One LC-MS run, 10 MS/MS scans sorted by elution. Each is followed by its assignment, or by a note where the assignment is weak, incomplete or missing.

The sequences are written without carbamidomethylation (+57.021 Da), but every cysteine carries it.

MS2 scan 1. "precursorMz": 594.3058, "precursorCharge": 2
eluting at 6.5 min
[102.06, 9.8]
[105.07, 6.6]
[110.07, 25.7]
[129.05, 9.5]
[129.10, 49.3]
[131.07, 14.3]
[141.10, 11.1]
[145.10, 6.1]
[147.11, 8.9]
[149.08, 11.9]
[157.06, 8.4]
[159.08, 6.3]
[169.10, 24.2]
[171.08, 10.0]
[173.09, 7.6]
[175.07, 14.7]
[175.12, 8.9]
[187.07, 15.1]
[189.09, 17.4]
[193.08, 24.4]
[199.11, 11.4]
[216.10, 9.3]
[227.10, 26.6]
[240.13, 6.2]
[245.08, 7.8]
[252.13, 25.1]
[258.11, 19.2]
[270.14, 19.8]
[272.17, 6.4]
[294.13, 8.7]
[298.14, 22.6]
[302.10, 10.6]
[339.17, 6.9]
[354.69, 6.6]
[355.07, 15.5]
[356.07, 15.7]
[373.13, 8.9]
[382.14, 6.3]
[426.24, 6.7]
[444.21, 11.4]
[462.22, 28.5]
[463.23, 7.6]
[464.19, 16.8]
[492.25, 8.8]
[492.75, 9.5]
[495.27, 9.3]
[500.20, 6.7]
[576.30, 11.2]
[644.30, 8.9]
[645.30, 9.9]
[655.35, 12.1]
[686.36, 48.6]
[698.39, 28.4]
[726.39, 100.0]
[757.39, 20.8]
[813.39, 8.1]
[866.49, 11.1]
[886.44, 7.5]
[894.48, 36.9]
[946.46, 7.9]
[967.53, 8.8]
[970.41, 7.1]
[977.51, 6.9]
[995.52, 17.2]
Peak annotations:
| m/z | ion |
|---|---|
| 175.07 | y2-H2O |
| 193.08 | y2 |
| 240.13 | int. APA |
| 252.13 | int. PAT-H2O |
| 270.14 | int. PAT |
| 294.13 | y3 |
| 354.69 | b8-H2O 2+ |
| 444.21 | y5-H2O |
| 462.22 | y5 |
| 655.35 | b7 |
| 698.39 | a8 |
| 726.39 | b8 |
| 866.49 | a10 |
| 894.48 | b10 |
| 967.53 | a11 |
| 977.51 | b11-H2O |
| 995.52 | b11 |
Best candidate: ARPATASAPATSS, 0.90
Molecular formula: C48H82N16O19; Theoretical neutral mass: 1186.5942 Da; Precursor error: +2.4 ppm; Source protein: Non-structural maintenance of chromosomes element 3 homolog (Nsmce3, Q9CPR8); Taxon: Mus musculus; Neutral mass: 1186.597 Da

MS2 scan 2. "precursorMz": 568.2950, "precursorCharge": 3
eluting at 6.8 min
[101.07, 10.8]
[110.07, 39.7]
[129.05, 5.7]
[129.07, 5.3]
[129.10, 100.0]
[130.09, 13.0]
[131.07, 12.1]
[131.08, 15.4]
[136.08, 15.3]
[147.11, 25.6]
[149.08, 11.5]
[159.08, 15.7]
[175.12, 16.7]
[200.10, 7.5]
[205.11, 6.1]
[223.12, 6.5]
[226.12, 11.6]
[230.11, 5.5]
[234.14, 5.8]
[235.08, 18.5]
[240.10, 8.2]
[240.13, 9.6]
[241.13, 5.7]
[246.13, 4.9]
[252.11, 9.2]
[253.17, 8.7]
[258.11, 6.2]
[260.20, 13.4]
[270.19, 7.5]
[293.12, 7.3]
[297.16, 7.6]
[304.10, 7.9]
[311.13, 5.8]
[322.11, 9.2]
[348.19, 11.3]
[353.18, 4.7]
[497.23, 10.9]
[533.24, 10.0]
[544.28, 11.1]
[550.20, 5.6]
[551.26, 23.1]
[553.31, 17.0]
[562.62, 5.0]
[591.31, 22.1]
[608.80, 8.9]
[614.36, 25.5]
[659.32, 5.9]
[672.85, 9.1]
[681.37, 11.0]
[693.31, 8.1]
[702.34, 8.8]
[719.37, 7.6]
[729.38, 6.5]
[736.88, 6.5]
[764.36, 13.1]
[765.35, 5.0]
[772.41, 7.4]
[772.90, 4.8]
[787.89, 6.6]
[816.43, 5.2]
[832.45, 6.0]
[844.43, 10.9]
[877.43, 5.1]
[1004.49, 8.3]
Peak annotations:
| m/z | ion |
|---|---|
| 101.07 | imm. Q |
| 129.10 | y1-H2O |
| 130.09 | y1-NH3 |
| 147.11 | y1 |
| 234.14 | y2 |
| 240.13 | b2-H2O |
| 348.19 | y4 |
| 562.62 | parent-NH3 3+ |
| 591.31 | y7 |
| 681.37 | b6-H2O |
| 702.34 | y8-NH3 |
| 719.37 | y8 |
| 787.89 | y16 2+ |
| 832.45 | y9 |
| 1004.49 | y11 |
Best candidate: KEQANKGDLQGSVGGSK, 0.99
Molecular formula: C69H119N23O27; Theoretical neutral mass: 1701.8646 Da; Precursor error: -0.8 ppm; Source protein: Acrosomal protein KIAA1210 (Kiaa1210, E9Q0C6); Taxon: Mus musculus; Neutral mass: 1701.863 Da

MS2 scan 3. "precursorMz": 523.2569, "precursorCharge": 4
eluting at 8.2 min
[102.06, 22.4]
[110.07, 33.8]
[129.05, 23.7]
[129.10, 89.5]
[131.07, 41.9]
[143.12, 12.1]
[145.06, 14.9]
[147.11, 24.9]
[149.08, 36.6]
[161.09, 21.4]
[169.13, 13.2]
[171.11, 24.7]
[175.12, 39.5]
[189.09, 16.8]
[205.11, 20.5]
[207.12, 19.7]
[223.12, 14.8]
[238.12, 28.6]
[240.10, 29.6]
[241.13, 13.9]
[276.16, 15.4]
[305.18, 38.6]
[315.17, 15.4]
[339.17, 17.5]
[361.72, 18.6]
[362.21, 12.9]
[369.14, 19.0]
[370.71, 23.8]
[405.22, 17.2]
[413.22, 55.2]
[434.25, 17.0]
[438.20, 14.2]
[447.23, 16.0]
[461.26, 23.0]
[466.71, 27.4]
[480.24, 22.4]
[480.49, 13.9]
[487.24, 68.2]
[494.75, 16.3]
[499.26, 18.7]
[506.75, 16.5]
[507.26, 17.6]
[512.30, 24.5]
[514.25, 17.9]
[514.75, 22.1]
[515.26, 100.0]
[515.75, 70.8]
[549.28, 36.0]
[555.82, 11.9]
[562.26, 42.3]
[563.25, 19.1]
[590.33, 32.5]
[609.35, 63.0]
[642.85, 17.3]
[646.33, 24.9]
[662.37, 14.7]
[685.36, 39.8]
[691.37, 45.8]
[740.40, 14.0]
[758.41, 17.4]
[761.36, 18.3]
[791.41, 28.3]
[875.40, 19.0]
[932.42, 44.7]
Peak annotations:
| m/z | ion |
|---|---|
| 110.07 | imm. H |
| 145.06 | a2 |
| 175.12 | y1 |
| 207.12 | y3 2+ |
| 276.16 | y2 |
| 305.18 | y5 2+ |
| 361.72 | y6 2+ |
| 480.24 | y17 4+ |
| 480.49 | y17 4+ isotope |
| 512.30 | y4 |
| 609.35 | y5 |
| 758.41 | y13-H2O 2+ |
Best candidate: DGPGDDRHSTKSDLPVHTR, 0.90
Molecular formula: C85H136N30O32; Theoretical neutral mass: 2088.9937 Da; Precursor error: +2.3 ppm; Source protein: Centrosomal protein of 170 kDa protein B (Cep170b, Q80U49); Taxon: Mus musculus; Neutral mass: 2088.998 Da

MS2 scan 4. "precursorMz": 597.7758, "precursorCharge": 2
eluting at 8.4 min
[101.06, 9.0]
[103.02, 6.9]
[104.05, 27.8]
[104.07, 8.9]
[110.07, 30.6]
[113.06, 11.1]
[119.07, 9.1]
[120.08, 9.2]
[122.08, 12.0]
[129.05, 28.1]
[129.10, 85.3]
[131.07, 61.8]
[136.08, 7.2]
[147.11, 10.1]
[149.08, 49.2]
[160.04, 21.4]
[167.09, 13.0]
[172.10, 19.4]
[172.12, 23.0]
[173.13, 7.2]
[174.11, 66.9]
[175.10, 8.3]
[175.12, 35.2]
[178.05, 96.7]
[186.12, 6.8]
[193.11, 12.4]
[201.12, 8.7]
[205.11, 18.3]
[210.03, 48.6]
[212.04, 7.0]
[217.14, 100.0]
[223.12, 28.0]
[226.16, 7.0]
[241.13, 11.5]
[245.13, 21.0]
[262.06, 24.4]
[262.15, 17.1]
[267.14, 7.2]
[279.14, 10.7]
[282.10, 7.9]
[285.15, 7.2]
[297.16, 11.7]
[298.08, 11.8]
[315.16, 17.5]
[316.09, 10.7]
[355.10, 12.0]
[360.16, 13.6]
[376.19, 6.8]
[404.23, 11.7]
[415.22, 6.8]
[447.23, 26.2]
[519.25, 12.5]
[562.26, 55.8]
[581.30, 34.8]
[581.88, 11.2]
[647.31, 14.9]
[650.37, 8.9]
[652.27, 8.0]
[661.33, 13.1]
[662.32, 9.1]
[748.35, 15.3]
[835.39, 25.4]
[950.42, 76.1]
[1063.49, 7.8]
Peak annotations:
| m/z | ion |
|---|---|
| 104.05 | imm. M |
| 175.12 | y1 |
| 217.14 | a2 |
| 245.13 | b2 |
| 360.16 | b3 |
| 404.23 | y3 |
| 519.25 | y4 |
| 647.31 | y5 |
| 748.35 | y6 |
| 835.39 | y7 |
| 950.42 | y8 |
| 1063.49 | y9 |
Best candidate: MLDSTQDQTR, 0.99
Molecular formula: C46H79N15O20S; Theoretical neutral mass: 1193.5347 Da; Precursor error: +2.0 ppm; Source protein: RING finger protein 17 (Rnf17, Q99MV7); Taxon: Mus musculus; Neutral mass: 1193.537 Da

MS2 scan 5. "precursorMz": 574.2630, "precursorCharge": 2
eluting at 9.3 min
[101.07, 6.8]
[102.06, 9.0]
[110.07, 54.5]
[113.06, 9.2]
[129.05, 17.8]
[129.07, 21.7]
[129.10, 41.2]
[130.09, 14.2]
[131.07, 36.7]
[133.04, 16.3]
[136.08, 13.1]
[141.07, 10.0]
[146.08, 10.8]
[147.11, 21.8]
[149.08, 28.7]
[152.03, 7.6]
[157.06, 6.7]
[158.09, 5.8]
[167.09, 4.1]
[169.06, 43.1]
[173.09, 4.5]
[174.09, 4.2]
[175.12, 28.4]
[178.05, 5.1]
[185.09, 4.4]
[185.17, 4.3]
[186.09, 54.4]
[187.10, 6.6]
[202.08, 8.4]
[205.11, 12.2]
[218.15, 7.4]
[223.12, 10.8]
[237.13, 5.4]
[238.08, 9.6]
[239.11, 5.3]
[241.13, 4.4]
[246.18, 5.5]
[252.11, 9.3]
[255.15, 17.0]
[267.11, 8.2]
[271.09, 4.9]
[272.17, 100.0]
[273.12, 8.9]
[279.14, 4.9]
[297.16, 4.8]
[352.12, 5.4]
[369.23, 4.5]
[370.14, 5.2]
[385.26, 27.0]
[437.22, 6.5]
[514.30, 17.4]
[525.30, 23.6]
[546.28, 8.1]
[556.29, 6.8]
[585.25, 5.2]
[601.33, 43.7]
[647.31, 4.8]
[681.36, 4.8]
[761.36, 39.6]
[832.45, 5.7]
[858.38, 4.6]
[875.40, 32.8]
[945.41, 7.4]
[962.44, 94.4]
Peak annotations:
| m/z | ion |
|---|---|
| 101.07 | imm. Q |
| 102.06 | imm. E |
| 133.04 | imm. C(cam) |
| 158.09 | a2 |
| 169.06 | b2-NH3 |
| 174.09 | int. SN-CO |
| 175.12 | y1 |
| 186.09 | b2 |
| 202.08 | int. SN |
| 255.15 | y2-NH3 |
| 272.17 | y2 |
| 273.12 | b3 |
| 370.14 | b4-NH3 |
| 385.26 | y3 |
| 514.30 | y4 |
| 601.33 | y5 |
| 761.36 | y6 |
| 858.38 | y7-NH3 |
| 875.40 | y7 |
| 945.41 | y8-NH3 |
| 962.44 | y8 |
Best candidate: GQSNCSEIPR, 0.99
Molecular formula: C44H74N16O18S; Theoretical neutral mass: 1146.5088 Da; Precursor error: +2.3 ppm; Source protein: Centrosomal P4.1-associated protein (Cpap, Q569L8); Taxon: Mus musculus; Neutral mass: 1146.511 Da

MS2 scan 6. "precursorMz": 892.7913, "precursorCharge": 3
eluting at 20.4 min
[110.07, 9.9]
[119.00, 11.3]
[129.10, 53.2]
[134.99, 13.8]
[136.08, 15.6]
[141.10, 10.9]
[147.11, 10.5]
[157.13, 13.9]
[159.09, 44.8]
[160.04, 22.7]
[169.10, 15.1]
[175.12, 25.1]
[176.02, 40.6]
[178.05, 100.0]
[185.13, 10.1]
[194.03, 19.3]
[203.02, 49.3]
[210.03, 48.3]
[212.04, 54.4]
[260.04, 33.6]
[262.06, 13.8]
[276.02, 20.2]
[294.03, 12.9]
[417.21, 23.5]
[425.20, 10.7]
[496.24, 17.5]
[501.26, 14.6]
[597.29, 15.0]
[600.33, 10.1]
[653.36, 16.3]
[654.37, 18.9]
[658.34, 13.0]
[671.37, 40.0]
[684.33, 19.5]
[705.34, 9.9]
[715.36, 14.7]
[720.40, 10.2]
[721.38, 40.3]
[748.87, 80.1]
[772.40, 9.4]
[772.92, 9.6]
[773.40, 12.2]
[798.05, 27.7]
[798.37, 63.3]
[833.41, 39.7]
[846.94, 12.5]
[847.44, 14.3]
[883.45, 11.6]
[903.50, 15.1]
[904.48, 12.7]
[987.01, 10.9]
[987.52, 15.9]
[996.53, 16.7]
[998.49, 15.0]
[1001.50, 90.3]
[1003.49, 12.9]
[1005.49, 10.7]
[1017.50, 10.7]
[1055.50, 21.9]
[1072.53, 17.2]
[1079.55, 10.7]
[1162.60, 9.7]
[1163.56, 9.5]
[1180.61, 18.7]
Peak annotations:
| m/z | ion |
|---|---|
| 175.12 | y1 |
| 417.21 | y8 2+ |
| 425.20 | int. PPTE |
| 496.24 | int. PPTEA |
| 501.26 | y10 2+ |
| 653.36 | b7-H2O |
| 671.37 | b7 |
| 748.87 | y15 2+ |
| 833.41 | y8 |
| 883.45 | b9 |
| 996.53 | b10 |
| 1001.50 | y10 |
| 1003.49 | y20 2+ |
| 1055.50 | y11-NH3 |
| 1072.53 | y11 |
| 1162.60 | b12-H2O |
| 1180.61 | b12 |
Best candidate: AKAAETVPDLPSPPTEAPAPASNTSTR, 0.90
Molecular formula: C114H186N32O42; Theoretical neutral mass: 2675.3402 Da; Precursor error: +4.4 ppm; Source protein: TOM1-like protein 2 (Tom1l2, Q5SRX1); Taxon: Mus musculus; Neutral mass: 2675.352 Da

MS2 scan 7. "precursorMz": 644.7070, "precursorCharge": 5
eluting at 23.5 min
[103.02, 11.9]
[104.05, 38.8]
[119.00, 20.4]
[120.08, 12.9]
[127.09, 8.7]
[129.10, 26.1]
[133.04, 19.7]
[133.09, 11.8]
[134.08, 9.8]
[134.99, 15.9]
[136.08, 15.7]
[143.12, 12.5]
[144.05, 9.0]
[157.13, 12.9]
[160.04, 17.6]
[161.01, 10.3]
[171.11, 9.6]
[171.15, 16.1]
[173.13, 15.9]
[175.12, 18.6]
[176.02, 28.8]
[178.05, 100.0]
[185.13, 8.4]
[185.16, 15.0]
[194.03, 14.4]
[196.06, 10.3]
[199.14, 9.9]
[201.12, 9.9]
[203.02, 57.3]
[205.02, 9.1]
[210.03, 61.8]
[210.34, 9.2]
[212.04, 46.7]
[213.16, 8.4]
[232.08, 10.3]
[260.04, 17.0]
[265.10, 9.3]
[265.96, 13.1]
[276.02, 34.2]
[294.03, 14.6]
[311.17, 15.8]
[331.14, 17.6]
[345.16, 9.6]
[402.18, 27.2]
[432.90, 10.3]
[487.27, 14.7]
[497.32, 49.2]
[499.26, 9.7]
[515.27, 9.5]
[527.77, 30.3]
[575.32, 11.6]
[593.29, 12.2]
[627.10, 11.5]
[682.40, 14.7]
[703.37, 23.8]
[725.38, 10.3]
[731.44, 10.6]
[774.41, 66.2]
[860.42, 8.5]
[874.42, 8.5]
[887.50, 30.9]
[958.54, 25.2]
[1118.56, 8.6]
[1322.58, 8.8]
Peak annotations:
| m/z | ion |
|---|---|
| 104.05 | imm. M |
| 133.04 | imm. C(cam) |
| 175.12 | y1 |
| 497.32 | y4 |
| 499.26 | y11 2+ |
| 527.77 | y12 2+ |
| 593.29 | y13 2+ |
| 682.40 | y7 |
Best candidate: MCSLHDQLSHLPLEGSTGAMGGGSNGGAPPKR, 0.60; other, 0.40
Neutral mass: 3218.499 Da

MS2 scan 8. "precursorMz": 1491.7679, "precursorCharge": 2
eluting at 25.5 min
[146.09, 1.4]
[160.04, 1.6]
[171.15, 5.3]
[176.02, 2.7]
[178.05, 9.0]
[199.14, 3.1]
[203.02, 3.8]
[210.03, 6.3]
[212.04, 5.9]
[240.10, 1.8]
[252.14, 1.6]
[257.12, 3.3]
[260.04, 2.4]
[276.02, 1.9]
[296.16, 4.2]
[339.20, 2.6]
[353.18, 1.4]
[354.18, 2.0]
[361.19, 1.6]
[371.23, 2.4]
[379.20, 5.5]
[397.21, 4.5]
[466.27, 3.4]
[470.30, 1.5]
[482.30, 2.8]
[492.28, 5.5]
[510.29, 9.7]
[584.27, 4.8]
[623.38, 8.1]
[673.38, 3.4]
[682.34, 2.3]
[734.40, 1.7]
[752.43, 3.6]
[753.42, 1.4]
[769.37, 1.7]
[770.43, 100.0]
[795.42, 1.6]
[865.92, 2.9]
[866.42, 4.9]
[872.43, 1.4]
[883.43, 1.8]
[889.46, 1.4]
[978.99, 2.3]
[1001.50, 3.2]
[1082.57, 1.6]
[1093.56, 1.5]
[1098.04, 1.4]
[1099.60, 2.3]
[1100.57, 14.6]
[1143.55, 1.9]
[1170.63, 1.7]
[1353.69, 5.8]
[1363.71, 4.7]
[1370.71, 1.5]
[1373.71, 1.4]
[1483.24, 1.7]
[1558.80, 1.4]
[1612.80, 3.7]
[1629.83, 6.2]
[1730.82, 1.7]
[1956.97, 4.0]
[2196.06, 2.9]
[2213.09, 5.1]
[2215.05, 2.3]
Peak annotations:
| m/z | ion |
|---|---|
| 240.10 | b2-NH3 |
| 252.14 | int. PPG |
| 257.12 | b2 |
| 296.16 | int. PPT |
| 339.20 | int. QPI |
| 354.18 | b3 |
| 397.21 | int. PPTT |
| 510.29 | int. PPTTI |
| 584.27 | int. PINSGD |
| 623.38 | int. PPTTIL |
| 673.38 | y6 |
| 752.43 | y7-H2O |
| 770.43 | y7 |
| 872.43 | b8-NH3 |
| 889.46 | b8 |
| 1082.57 | b10-NH3 |
| 1098.04 | b22-H2O 2+ |
| 1099.60 | b10 |
| 1143.55 | y11 |
| 1170.63 | b11 |
| 1353.69 | y13 |
| 1363.71 | y27 2+ |
| 1370.71 | b13 |
| 1483.24 | parent-NH3 2+ |
| 1558.80 | b15 |
| 1612.80 | y16 |
| 1629.83 | b16 |
| 2196.06 | b22-NH3 |
| 2213.09 | b22 |
Best candidate: QQPPGPRQPIAAETSAPINSGDPPTTILE, 0.90
Molecular formula: C129H208N36O45; Theoretical neutral mass: 2981.5094 Da; Precursor error: +4.0 ppm; Source protein: Y-box-binding protein 2 (Ybx2, Q9Z2C8); Taxon: Mus musculus; Neutral mass: 2981.521 Da

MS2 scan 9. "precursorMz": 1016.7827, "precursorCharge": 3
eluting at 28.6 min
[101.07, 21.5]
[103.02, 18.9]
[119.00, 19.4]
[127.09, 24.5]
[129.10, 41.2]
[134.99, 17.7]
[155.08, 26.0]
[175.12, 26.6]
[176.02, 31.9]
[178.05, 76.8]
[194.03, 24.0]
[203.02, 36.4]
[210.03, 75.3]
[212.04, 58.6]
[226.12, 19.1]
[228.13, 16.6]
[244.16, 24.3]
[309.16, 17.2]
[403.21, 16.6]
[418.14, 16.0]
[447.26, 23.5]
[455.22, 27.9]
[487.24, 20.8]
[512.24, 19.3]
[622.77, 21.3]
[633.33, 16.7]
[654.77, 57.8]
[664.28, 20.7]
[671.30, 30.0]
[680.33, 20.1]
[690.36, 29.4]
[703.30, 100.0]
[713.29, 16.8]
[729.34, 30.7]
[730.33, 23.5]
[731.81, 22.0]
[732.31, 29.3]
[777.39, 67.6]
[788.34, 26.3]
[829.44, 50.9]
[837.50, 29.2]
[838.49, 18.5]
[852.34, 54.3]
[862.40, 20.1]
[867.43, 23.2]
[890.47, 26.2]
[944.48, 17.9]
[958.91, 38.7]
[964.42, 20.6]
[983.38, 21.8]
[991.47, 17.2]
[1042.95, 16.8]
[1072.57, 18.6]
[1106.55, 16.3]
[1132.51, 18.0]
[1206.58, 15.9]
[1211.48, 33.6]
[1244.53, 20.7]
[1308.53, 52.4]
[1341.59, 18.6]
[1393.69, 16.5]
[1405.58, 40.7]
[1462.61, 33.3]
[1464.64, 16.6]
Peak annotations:
| m/z | ion |
|---|---|
| 101.07 | a2 |
| 175.12 | y1 |
| 226.12 | int. PAG |
| 403.21 | y3 |
| 418.14 | int. NMGD |
| 455.22 | int. PAGTQ |
| 487.24 | b5 |
| 622.77 | y11-CH4SO 2+ |
| 654.77 | y11 2+ |
| 664.28 | y5 |
| 671.30 | y12-CH4SO 2+ |
| 703.30 | y12 2+ |
| 713.29 | b8-NH3 |
| 730.33 | b8 |
| 731.81 | y13 2+ |
| 732.31 | y13 2+ isotope |
| 788.34 | y7-CH4SO |
| 852.34 | y7 |
| 958.91 | y18 2+ |
| 964.42 | b10 |
| 983.38 | y8 |
| 1042.95 | y20 2+ |
| 1132.51 | b12 |
| 1211.48 | y10 |
| 1244.53 | y24-NH3 2+ |
| 1308.53 | y11 |
| 1341.59 | y12-CH4SO |
| 1405.58 | y12 |
| 1462.61 | y13 |
Best candidate: GAINMGDAFSPAPAGTQGPPPMMGMNM[+15.9949]NNR, 0.85; other, 0.15
Molecular formula: C125H198N38O41S5; Theoretical neutral mass: 3047.3180 Da; Precursor error: +2.7 ppm; Source protein: Paraspeckle component 1 (Pspc1, Q8R326); Taxon: Mus musculus; Neutral mass: 3047.326 Da

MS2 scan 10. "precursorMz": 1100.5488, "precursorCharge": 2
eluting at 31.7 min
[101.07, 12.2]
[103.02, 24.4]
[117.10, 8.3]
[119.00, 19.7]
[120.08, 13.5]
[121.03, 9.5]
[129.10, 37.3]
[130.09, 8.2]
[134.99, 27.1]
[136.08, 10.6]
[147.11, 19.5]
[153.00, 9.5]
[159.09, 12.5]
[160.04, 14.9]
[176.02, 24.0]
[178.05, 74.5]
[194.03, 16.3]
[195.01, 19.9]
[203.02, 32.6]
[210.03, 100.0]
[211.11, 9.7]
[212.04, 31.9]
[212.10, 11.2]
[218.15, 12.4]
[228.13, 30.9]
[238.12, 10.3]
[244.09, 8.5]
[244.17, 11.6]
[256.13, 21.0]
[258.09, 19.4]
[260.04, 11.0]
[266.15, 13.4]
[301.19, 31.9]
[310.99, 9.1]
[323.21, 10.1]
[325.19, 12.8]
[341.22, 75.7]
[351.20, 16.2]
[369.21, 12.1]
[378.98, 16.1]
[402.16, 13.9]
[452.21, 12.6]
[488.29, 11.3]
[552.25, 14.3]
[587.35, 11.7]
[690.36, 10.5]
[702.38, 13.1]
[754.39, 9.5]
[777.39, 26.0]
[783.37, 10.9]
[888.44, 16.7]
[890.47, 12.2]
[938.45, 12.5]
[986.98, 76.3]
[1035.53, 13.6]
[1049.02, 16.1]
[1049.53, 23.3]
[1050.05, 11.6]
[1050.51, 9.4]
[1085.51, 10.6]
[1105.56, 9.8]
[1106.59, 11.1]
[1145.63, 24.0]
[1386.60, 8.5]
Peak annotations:
| m/z | ion |
|---|---|
| 101.07 | imm. Q |
| 120.08 | imm. F |
| 129.10 | y1-H2O |
| 130.09 | y1-NH3 |
| 147.11 | y1 |
| 159.09 | imm. W |
| 211.11 | b2-NH3 |
| 218.15 | y2 |
| 228.13 | b2 |
| 266.15 | int. PPA |
| 325.19 | b3 |
| 452.21 | int. PPAAD |
| 587.35 | y5 |
| 702.38 | y6 |
| 888.44 | y7 |
| 938.45 | y16 2+ |
| 986.98 | y17 2+ |
| 1035.53 | y8 |
Best candidate: VQPPAADMNQLFWDQQLAK, 0.90
Molecular formula: C99H150N26O29S; Theoretical neutral mass: 2199.0783 Da; Precursor error: +2.2 ppm; Source protein: GLIPR1-like protein 1 (Glipr1l1, Q9DAG6); Taxon: Mus musculus; Neutral mass: 2199.083 Da

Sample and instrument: Source species: Mus musculus. The study asks what the late chromatoid body does in elongating mouse spermatids, by identifying proteins that interact with its marker kinase TSSK2. TSSK2 complexes were immunoprecipitated from adult mouse testis lysate in two replicates and compared with a control mouse IgG immunoprecipitation by LC-MS/MS. Testis lysate in 1% Triton X-100; co-IP with anti-TSSK2 or mouse IgG on Protein G Dynabeads; on-bead digestion; nano-LC C18 40 min gradient; Q Exactive HF DDA top-10 HCD; Mascot/Proteome Discoverer search. The sample: strain: C57BL/6; material: testis lysate; treatment: anti-TSSK2 immunoprecipitation; extract: co-immunoprecipitation on Protein G beads. Proteolysis: trypsin. Which instrument and fragmentation? Q Exactive HF and HCD.